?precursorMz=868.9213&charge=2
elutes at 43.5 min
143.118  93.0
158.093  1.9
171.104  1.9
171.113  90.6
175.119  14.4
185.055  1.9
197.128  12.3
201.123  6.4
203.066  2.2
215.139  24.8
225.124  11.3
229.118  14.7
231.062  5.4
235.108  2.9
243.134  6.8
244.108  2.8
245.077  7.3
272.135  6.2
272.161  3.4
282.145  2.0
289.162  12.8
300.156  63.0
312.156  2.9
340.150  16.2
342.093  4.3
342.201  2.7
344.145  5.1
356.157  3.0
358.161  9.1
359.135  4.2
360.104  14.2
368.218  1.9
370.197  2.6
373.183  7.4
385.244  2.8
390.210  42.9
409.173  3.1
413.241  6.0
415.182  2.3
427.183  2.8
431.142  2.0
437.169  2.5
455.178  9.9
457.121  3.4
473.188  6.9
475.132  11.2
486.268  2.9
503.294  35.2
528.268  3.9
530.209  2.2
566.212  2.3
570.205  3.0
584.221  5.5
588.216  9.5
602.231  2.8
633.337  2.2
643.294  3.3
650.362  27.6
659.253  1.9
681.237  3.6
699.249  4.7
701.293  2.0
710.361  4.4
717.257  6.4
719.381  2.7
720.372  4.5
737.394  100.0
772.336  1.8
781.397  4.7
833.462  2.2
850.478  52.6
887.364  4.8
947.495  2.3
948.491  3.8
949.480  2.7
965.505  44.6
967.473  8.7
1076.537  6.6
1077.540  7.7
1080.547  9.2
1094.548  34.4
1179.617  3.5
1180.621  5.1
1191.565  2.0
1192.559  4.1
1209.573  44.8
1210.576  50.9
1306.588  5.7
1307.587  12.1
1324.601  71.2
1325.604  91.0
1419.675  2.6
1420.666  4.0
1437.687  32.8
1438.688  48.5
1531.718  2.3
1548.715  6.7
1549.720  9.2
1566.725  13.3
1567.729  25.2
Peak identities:
- 175.119: y(1) +R
- 289.162: y(2) +N
- 390.210: y(3) +T
- 503.294: y(4) +L
- 650.362: y(5) +F
- 737.394: y(6) +S
- 850.478: y(7) +I
- 965.505: y(8) +D
- 1094.548: y(9) +E
- 1209.573: y(10) +D
- 1324.601: y(11) +D
- 1437.687: y(12) +L
- 1566.725: y(13) +E
- 171.113: b(2) +GI
- 300.156: b(3) +E
- 413.241: b(4) +L
- 528.268: b(5) +D
- 643.294: b(6) +D
- 772.336: b(7) +E
- 887.364: b(8) +D
- 158.093: y(1)-NH3
- 272.135: y(2)-NH3
- 373.183: y(3)-NH3
- 486.268: y(4)-NH3
- 633.337: y(5)-NH3
- 719.381: y(6)-H2O
- 720.372: y(6)-NH3
- 947.495: y(8)-H2O
- 1076.537: y(9)-H2O
- 1191.565: y(10)-H2O
- 1192.559: y(10)-NH3
- 1306.588: y(11)-H2O
- 1307.587: y(11)-NH3
- 1419.675: y(12)-H2O
- 1420.666: y(12)-NH3
- 1548.715: y(13)-H2O
- 282.145: b(3)-H2O
- 143.118: a(2)
- 272.161: a(3)
- 385.244: a(4)
- 197.128: int. LT-H2O
- 201.123: int. IS
- 203.066: int. DD-CO
- 215.139: int. LT
- 225.124: int. IE-H2O
- 229.118: int. LD
- 231.062: int. DD
- 235.108: int. SF
- 243.134: int. IE
- 245.077: int. DE
- 340.150: int. ELD-H2O
- 342.093: int. DDE-H2O
- 344.145: int. LDD
- 358.161: int. ELD
- 360.104: int. DDE
- 473.188: int. ELDD
- 475.132: int. DDED
- 1077.540: y(9)-H2O isotope
- 1210.576: y(10) isotope
- 1325.604: y(11) isotope
- 1438.688: y(12) isotope
- 1549.720: y(13)-H2O isotope
- 1567.729: y(13) isotope
Interpretation: GIELDDEDISFLTNR
Probability: 0.99
Chemical formula: C74H117N19O29
Theoretical neutral mass: 1735.8265 Da
Mass error: +0.9 ppm
Matched intensity: 90%
Bond coverage: 13 of 14
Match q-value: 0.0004
Residues whose order the peaks leave open: G1-I2

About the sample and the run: Enzyme used for proteolysis: trypsin. For these measurements the instrument was Orbitrap Fusion and fragmentation was done by HCD.